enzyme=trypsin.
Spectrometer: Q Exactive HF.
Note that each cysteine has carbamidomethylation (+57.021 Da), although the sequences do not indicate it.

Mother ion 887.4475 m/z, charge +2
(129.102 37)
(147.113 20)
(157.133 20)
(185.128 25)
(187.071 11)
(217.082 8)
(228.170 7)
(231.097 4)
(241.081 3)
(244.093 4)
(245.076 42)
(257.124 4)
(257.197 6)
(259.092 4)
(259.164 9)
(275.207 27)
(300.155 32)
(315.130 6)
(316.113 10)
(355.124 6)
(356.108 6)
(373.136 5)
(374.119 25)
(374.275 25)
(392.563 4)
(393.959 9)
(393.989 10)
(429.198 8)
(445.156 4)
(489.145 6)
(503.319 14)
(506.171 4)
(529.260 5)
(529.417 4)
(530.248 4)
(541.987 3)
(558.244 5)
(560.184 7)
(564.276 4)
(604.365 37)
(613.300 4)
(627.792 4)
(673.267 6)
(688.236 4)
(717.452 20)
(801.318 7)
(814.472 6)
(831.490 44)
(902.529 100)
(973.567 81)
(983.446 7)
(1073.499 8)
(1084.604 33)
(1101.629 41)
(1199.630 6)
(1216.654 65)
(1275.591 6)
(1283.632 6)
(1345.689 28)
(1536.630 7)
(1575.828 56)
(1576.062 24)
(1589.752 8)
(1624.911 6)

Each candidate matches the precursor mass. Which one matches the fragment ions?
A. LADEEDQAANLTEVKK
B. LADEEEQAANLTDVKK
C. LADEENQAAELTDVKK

A, which is LADEEDQAANLTEVKK. b and y ion matches: 19 for A, 10 for B and 10 for C.

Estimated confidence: 99%
Annotated peaks: 129.10 y1-H2O, 147.11 y1, 157.13 a2, 185.13 b2, 187.07 int AD, 217.08 int DE-CO, 228.17 int VK, 231.10 int TE, 241.08 int EE-H2O, 244.09 int DQ, 245.08 int DE, 257.12 int AAN, 257.20 y2-H2O, 259.09 int EE, 275.21 y2, 300.16 b3, 315.13 int DQA, 316.11 int ADE, 355.12 int EDQ-H2O, 356.11 int DEE-H2O, 373.14 int EDQ, 374.12 int DEE, 374.28 y3, 429.20 b4, 445.16 int ADEE, 489.15 int DEED, 503.32 y4, 530.25 a5, 558.24 b5, 604.37 y5, 673.27 b6, 717.45 y6, 801.32 b7, 814.47 y7-NH3, 831.49 y7, 902.53 y8, 973.57 y9, 1084.60 y10-NH3, 1101.63 y10, 1199.63 y11-NH3, 1216.65 y11, 1345.69 y12, 1589.75 y14